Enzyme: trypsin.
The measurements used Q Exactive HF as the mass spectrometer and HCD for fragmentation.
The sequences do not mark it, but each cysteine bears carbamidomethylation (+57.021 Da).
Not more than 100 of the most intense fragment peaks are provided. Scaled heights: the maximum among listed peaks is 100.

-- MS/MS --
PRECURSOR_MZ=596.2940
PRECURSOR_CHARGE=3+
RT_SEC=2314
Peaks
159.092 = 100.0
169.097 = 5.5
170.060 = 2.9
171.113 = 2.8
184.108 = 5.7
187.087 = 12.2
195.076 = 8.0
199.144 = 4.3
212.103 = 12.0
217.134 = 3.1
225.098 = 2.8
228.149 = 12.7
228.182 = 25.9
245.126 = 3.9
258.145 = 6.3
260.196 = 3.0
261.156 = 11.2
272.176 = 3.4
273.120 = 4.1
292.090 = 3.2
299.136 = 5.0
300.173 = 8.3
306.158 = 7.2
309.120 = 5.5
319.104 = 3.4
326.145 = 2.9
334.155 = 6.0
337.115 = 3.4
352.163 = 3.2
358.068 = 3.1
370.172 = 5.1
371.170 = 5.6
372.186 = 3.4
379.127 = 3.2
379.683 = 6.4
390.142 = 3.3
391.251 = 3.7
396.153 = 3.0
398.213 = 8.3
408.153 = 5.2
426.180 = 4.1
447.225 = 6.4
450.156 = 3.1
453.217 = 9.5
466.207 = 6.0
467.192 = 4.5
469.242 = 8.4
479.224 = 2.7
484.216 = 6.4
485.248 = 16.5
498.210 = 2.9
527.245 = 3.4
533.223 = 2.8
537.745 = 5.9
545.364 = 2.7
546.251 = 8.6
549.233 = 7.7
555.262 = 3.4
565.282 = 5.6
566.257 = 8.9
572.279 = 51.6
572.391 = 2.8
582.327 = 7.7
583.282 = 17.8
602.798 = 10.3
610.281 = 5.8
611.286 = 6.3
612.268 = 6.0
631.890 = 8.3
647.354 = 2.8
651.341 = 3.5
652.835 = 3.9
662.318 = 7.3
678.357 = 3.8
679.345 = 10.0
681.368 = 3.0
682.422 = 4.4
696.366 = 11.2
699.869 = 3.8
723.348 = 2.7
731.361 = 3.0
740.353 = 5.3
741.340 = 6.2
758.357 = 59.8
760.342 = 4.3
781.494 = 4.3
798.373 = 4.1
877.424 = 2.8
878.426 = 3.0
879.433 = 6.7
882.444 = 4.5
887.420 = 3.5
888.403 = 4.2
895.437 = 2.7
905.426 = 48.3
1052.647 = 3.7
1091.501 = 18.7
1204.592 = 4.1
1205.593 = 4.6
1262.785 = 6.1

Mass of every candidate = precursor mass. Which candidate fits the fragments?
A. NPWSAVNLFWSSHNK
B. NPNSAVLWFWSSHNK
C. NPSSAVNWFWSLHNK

Answer: B

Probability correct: 0.99
Annotation: 159.09 is Imm-W | 171.11 is int AV | 184.11 is a2 | 195.08 is b2-NH3 | 212.10 is b2 | 225.10 is int SH | 258.15 is int SAV | 261.16 is y2 | 272.18 is int LW-CO | 273.12 is int NSA | 299.14 is int PNS | 300.17 is int LW | 306.16 is int WF-CO | 309.12 is b3-NH3 | 326.15 is b3 | 334.16 is int WF | 370.17 is int PNSA | 371.17 is y6-NH3²⁺ | 372.19 is int NSAV | 379.68 is y6²⁺ | 396.15 is b4-NH3 | 398.21 is y3 | 453.22 is y7²⁺ | 466.21 is b5-H2O | 467.19 is b5-NH3 | 469.24 is int PNSAV | 484.22 is b5 | 485.25 is y4 | 498.21 is int WSSH | 537.75 is y8-NH3²⁺ | 546.25 is y8²⁺ | 566.26 is b6-NH3 | 572.28 is y5 | 582.33 is int PNSAVL | 583.28 is b6 | 602.80 is y9²⁺ | 678.36 is b7-H2O | 679.35 is b7-NH3 | 696.37 is b7 | 731.36 is y12²⁺ | 740.35 is y6-H2O | 741.34 is y6-NH3 | 758.36 is y6 | 882.44 is b8 | 887.42 is y7-H2O | 888.40 is y7-NH3 | 905.43 is y7 | 1091.50 is y8 | 1204.59 is y9 | 1205.59 is y9+i